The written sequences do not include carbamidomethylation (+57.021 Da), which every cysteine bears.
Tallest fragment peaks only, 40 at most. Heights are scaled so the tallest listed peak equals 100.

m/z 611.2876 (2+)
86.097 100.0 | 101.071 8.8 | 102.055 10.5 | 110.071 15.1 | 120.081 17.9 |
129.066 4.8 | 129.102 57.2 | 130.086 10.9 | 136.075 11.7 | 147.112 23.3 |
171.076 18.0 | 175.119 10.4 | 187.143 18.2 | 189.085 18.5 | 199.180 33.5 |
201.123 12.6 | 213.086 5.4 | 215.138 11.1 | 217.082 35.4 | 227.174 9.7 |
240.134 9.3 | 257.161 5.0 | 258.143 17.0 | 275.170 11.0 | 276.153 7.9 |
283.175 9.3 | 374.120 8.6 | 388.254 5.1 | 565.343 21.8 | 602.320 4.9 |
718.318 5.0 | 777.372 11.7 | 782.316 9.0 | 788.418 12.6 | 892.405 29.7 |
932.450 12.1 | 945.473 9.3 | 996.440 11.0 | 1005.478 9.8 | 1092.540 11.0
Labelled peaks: 147.112: y1 | 275.170: y2 | 388.254: y3 | 777.372: y6 | 892.405: y7 | 1005.478: y8 | 217.082: b2 | 129.102: y1-H2O | 130.086: y1-NH3 | 257.161: y2-H2O | 258.143: y2-NH3 | 189.085: a2 | 374.120: int(DEE) | 86.097: Imm-L/I | 101.071: Imm-Q | 102.055: Imm-E
Rank 1: TDIDEEMIQK - firm
PTMs: none | Precursor mass error: +1.0 ppm | Backbone bonds with an ion: 6 of 9 | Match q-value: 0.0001 | From protein: MA3 domain-containing protein (TGGT1_286750, A0A125YUI3) | Species: Toxoplasma gondii | Order taken from the database: T1-D2, E5-M7

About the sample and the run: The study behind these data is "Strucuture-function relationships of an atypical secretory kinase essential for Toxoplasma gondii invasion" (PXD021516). Sample from Toxoplasma gondii GT1. Digestion was done with trypsin. For these measurements the instrument was Q Exactive Plus.